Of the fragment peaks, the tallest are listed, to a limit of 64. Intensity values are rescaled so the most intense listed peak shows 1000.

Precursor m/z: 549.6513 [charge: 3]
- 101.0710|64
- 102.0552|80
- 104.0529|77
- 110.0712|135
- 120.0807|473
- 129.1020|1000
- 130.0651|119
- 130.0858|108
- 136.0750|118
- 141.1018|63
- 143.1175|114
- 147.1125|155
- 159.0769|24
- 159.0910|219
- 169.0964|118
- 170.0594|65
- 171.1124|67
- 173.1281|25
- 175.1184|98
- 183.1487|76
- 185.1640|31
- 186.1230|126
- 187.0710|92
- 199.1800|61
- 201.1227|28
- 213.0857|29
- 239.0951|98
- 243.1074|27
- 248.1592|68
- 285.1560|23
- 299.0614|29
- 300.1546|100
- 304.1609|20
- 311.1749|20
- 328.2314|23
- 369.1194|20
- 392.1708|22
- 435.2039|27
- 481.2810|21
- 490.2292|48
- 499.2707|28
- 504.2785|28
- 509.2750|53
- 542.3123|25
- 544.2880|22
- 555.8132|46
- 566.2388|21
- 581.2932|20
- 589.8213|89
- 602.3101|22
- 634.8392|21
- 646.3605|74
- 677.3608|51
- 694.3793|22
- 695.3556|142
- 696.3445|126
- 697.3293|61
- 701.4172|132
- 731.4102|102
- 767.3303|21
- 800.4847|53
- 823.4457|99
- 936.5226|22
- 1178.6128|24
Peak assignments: {"immonium F": 120.0807, "y1-H2O+": 129.1020, "y1-NH3+": 130.0858, "y1+": 147.1125, "immonium W": 159.0910, "b2-NH3+": 169.0964, "b2+": 186.1230, "int GNA": 243.1074, "y2+": 248.1592, "int LGN": 285.1560, "y8++": 504.2785, "y4+": 509.2750, "y10++": 589.8213, "y11++": 646.3605, "b8-NH3+": 694.3793, "y5+": 695.3556, "y13++": 731.4102, "y6+": 823.4457, "y7+": 936.5226, "y10+": 1178.6128}
Putative IDs:
1. GKGILGNAIKWNFTK | very high, 99%
Mods: none; Theoretical neutral mass: 1645.9304 Da; Mass error: +1.0 ppm; Share of listed intensity explained: 55%; Species: Homo sapiens; Measured neutral mass: 1645.932 Da; Order not shown by the fragments: G1-K2, G3-I4, G6-N7, N12-F13

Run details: The analysed material came from Homo sapiens. Recorded for this sample: material: ejaculated spermatozoa. The digest was prepared with trypsin. Method used for fragmentation: HCD.